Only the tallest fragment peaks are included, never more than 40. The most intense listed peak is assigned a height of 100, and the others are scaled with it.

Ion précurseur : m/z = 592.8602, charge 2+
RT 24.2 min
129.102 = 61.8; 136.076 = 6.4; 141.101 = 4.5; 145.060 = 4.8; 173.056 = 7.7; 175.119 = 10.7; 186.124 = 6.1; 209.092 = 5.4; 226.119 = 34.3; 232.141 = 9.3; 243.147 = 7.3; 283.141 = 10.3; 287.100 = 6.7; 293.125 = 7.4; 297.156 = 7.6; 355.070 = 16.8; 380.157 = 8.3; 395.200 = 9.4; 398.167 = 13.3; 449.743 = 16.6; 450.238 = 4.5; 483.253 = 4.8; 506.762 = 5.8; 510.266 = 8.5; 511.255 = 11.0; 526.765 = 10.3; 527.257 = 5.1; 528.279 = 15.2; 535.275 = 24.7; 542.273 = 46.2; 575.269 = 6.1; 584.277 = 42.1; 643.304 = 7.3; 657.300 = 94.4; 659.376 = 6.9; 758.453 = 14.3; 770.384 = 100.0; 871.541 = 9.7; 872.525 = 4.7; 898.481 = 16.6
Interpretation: AGK[+57.0215]IVVNLTGR
ID confidence: outside chance, 30%
Close rivals: [+57.0215]-AGKIVVNLTGR (outside chance, 5%)
The peaks do not settle the modification site.
Neutral mass: 1183.706 Da
Fragment annotation for the first candidate:
- y1, 175.119
- y2, 232.141
- b3-17, 297.156
- y7, 758.453
- y8, 871.541

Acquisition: The sample was prepared from Homo sapiens. Sample details: strain: HEK293A; material: cell lysate immunoprecipitate; extract: S-protein agarose pull-down, SDS-PAGE gel slices, trypsin digest. Protein cleavage by trypsin. MS instrument: LTQ Orbitrap Elite | fragmentation: HCD.